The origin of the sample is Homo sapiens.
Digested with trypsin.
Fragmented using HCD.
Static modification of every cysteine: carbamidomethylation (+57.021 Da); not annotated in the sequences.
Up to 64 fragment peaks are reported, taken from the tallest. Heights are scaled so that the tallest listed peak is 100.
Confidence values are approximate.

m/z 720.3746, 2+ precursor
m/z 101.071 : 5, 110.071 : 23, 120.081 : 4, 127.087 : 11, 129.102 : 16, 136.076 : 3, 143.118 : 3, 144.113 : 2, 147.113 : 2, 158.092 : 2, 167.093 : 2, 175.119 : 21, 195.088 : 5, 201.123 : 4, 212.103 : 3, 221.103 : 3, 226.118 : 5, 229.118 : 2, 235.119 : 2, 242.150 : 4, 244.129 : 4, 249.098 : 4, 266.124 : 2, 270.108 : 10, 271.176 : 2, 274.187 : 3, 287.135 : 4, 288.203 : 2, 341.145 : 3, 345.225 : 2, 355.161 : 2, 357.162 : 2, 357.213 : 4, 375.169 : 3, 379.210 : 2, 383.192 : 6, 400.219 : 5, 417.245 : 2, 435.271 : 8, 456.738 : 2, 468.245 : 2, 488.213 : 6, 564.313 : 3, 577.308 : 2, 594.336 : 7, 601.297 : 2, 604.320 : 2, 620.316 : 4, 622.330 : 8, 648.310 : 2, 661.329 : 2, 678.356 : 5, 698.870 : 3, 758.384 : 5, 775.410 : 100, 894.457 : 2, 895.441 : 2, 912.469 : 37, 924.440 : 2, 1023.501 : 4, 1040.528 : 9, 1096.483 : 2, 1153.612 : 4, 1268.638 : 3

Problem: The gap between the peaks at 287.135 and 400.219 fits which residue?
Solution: Observed 113.084, residue mass 113.084, matched to leucine or isoleucine (L/I).

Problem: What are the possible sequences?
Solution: [Carbamyl]-KDLQHPNEFIR
P(correct): 99%

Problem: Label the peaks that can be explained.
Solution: 101.071 (immonium Q), 110.071 (immonium H), 120.081 (immonium F), 144.113 (a1), 158.092 (y1-NH3), 175.119 (y1), 201.123 (int(DL-CO)), 212.103 (int(PN)), 229.118 (int(DL)), 235.119 (int(HP)), 242.150 (int(LQ)), 266.124 (int(QH)), 270.108 (b2-NH3), 271.176 (y2-NH3), 287.135 (b2), 288.203 (y2), 341.145 (int(PNE)), 379.210 (int(LQH)), 383.192 (b3-NH3), 400.219 (b3), 435.271 (y3), 456.738 (y7 2+), 488.213 (int(PNEF)), 564.313 (y4), 577.308 (y9 2+), 601.297 (int(PNEFI)), 648.310 (b5-NH3), 661.329 (y5-NH3), 678.356 (y5), 758.384 (y6-NH3), 775.410 (y6), 894.457 (y7-H2O), 895.441 (y7-NH3), 912.469 (y7), 1023.501 (y8-NH3), 1040.528 (y8), 1153.612 (y9), 1268.638 (y10)

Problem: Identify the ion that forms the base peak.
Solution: The signal at m/z 775.410 is annotated y6: the last 6 residues (PNEFIR), charge 1+.

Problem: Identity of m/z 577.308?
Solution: The ion at m/z 577.308 is y9 2+, corresponding to the last 9 residues (LQHPNEFIR), charge 2+.